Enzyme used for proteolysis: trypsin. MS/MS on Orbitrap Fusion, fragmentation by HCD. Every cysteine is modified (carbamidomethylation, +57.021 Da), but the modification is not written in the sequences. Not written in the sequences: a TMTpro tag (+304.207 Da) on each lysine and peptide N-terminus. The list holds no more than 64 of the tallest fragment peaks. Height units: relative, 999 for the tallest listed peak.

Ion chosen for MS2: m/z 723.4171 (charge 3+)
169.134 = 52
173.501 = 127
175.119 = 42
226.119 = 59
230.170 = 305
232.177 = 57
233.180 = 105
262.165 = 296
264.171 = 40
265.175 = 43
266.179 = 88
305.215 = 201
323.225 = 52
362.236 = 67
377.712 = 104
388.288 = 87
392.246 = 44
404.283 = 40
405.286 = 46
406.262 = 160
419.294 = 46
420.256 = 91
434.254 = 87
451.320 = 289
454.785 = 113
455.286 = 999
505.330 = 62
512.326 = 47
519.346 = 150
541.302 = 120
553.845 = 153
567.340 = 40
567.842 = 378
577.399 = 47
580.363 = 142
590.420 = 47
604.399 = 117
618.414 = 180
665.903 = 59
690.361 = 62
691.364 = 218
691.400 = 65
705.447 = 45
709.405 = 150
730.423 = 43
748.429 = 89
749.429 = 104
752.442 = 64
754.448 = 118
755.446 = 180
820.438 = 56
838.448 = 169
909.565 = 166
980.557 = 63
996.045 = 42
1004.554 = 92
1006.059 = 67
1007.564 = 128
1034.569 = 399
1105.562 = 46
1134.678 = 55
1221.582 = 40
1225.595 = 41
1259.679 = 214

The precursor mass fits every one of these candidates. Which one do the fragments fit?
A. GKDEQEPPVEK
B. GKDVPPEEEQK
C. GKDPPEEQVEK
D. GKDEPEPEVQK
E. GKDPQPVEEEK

The answer is E. Series b and y, matched ions: 6 for A, 5 for B, 6 for C, 5 for D and 13 for E.

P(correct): 99%
Matched peaks:
226.119  int PQ
305.215  tag ion
362.236  b1+
451.320  y1+
455.286  b3++
567.842  b5++
580.363  y2+
665.903  b7++
691.400  y3-H2O+
709.405  y3+
730.423  b8++
820.438  y4-H2O+
838.448  y4+
909.565  b3+
1034.569  y6+
1134.678  b5+
1259.679  y8+